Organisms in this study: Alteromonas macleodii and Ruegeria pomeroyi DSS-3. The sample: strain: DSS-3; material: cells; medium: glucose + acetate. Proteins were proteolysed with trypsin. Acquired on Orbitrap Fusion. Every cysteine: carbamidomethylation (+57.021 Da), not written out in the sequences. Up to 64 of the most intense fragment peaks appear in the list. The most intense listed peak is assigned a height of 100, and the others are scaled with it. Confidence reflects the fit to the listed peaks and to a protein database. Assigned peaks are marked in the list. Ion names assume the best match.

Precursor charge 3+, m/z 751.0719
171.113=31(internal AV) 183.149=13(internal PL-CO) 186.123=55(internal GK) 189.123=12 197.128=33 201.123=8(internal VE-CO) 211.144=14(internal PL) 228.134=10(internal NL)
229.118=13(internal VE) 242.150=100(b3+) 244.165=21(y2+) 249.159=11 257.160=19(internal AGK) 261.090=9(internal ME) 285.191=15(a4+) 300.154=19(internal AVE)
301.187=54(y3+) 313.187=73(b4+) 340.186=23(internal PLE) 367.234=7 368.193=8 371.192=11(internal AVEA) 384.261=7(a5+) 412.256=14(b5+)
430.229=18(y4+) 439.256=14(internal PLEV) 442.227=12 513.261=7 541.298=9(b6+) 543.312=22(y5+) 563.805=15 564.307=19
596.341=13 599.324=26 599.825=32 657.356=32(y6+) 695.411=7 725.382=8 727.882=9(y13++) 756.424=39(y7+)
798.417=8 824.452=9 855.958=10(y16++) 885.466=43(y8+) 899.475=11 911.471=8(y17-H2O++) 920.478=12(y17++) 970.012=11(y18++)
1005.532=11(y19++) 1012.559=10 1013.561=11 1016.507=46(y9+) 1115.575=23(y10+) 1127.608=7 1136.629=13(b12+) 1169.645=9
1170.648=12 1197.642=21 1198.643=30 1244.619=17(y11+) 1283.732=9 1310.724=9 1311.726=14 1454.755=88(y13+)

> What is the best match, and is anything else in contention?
{"AAVAVEAGKPLEVMEVNLEGPK": "high"}
Another precursor seems to contribute: AAIMRPSATLNAIIG/2 at m/z 749.92, with y2+ 189.123, b9+ 899.475, b10+ 1012.559, b12+ 1197.642, b13+ 1310.724